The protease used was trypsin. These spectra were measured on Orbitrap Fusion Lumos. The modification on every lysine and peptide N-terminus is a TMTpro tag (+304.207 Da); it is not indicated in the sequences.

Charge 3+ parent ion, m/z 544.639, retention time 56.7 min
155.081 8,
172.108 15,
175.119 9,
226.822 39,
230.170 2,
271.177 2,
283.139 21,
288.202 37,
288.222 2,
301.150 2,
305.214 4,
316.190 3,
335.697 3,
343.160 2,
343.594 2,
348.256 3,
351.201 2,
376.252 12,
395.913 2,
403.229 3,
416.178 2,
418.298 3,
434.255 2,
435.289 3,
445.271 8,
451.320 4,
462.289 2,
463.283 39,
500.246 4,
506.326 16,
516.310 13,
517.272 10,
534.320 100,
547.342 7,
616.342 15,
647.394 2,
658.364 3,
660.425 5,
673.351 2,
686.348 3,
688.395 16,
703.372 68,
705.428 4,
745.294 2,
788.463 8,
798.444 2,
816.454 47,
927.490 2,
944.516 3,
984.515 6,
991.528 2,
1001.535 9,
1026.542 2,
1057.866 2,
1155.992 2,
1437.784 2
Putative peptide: ASAPGQISVNDLR
ID confidence: almost certain, 99%
Theoretical neutral mass: 1630.8963 Da; Share of listed intensity explained: 81%; Cleavages seen: 12 of 12; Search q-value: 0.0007; Order taken from the database: none
Peak labels:
155.081 8 [int(PG)],
172.108 15 [?],
175.119 9 [y1],
226.822 39 [?],
230.170 2 [?],
271.177 2 [y2-NH3],
283.139 21 [int(PGQ)],
288.202 37 [y2],
288.222 2 [?],
301.150 2 [int(SVN)],
305.214 4 [intact tag],
316.190 3 [?],
335.697 3 [?],
343.160 2 [int(NDL)],
343.594 2 [?],
348.256 3 [a1],
351.201 2 [?],
376.252 12 [b1],
395.913 2 [?],
403.229 3 [y3],
416.178 2 [int(SVND)],
418.298 3 [?],
434.255 2 [?],
435.289 3 [a2],
445.271 8 [b2-H2O],
451.320 4 [?],
462.289 2 [?],
463.283 39 [b2],
500.246 4 [y4-NH3],
506.326 16 [a3],
516.310 13 [b3-H2O],
517.272 10 [y4],
534.320 100 [b3],
547.342 7 [?],
616.342 15 [y5],
647.394 2 [?],
658.364 3 [?],
660.425 5 [?],
673.351 2 [?],
686.348 3 [y6-NH3],
688.395 16 [b5],
703.372 68 [y6],
705.428 4 [?],
745.294 2 [?],
788.463 8 [a6],
798.444 2 [b6-H2O],
816.454 47 [b6],
927.490 2 [y8-NH3],
944.516 3 [y8],
984.515 6 [y9-NH3],
991.528 2 [?],
1001.535 9 [y9],
1026.542 2 [?],
1057.866 2 [?],
1155.992 2 [?],
1437.784 2 [?]